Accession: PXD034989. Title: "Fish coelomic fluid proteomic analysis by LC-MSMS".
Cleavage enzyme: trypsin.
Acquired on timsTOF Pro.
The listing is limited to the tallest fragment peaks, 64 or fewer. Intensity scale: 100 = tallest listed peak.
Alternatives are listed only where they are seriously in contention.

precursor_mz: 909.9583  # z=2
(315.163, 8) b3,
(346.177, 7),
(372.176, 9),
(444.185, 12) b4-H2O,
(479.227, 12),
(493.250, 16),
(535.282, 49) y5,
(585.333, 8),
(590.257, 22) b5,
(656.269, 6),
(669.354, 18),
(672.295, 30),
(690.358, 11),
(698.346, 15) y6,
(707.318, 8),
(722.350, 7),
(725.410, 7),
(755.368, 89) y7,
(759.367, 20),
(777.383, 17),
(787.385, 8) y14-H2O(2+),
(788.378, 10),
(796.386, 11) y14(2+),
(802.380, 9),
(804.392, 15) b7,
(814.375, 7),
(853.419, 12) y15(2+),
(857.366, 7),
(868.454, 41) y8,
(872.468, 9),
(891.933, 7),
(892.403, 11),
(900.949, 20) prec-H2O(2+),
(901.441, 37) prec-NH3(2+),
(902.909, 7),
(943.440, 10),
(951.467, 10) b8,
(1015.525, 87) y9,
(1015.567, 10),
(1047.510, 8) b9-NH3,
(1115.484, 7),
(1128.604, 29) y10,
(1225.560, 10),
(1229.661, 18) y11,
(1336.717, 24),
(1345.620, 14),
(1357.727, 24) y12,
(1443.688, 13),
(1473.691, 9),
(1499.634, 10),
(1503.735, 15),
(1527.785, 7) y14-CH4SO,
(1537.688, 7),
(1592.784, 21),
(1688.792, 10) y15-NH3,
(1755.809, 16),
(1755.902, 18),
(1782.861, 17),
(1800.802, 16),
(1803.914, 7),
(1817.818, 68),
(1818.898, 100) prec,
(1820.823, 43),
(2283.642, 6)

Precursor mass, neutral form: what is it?
Neutral mass: 1817.902 Da; formula: (m/z − 1.00728) × 2.

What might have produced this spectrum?
INSM[Oxidation]QTIFLGYGPSFK
Reliability: 0.99
Lower-ranked matches: none

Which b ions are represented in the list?
b3, b5, b7 and b8.

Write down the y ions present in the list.
y5, y6, y7, y8, y9, y10, y11, y12, y14 and y15.